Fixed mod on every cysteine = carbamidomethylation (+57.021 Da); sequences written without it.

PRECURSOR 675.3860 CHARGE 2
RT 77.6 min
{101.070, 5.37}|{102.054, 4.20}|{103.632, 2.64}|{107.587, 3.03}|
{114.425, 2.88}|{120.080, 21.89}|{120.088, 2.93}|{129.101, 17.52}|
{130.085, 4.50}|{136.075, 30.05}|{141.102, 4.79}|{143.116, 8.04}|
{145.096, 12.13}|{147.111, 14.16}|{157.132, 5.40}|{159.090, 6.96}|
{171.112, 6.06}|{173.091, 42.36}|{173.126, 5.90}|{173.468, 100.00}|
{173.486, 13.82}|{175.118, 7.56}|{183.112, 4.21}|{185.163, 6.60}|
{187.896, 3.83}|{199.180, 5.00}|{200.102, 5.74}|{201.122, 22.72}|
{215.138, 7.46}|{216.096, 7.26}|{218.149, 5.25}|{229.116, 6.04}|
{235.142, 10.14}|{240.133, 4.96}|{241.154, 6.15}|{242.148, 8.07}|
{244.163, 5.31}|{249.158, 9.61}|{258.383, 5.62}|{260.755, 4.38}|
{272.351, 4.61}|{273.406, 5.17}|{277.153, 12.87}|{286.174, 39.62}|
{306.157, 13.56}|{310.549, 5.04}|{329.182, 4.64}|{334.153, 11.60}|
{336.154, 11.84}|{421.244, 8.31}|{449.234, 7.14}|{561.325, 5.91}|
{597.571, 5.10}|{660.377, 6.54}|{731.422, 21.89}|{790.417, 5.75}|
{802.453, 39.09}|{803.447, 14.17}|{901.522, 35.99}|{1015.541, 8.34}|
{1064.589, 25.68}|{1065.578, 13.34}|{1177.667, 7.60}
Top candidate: TALYVAAVETLAK
Match probability: 0.99
Other possibilities: none close
Mods: none
Theoretical neutral mass: 1348.7602 Da
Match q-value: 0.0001
Neutral mass: 1348.757 Da
Residues the ladder does not order: T1-A2, E9-L11
Fragment matches: immonium E (102.054) | y1-H2O (129.101) | y1-NH3 (130.085) | immonium Y (136.075) | VA-CO internal (143.116) | a2 (145.096) | y1 (147.111) | VA internal (171.112) | b2 (173.091) | y2-NH3 (201.122) | TL internal (215.138) | y2 (218.149) | VE internal (229.116) | VAA internal (242.148) | LY-CO internal (249.158) | LY internal (277.153) | b3 (286.174) | b4 (449.234) | y5 (561.325) | y6 (660.377) | y7 (731.422) | y8 (802.453) | y9 (901.522) | y10 (1064.589) | y11 (1177.667)

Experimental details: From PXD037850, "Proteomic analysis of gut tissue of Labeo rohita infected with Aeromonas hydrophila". Organism of origin: Labeo rohita. Conditions of this sample: material: intestine tissue; treatment: vehicle (PBS injection); time: 48 hours post infection. Proteolysis: trypsin. Acquisition: HCD on Orbitrap Fusion.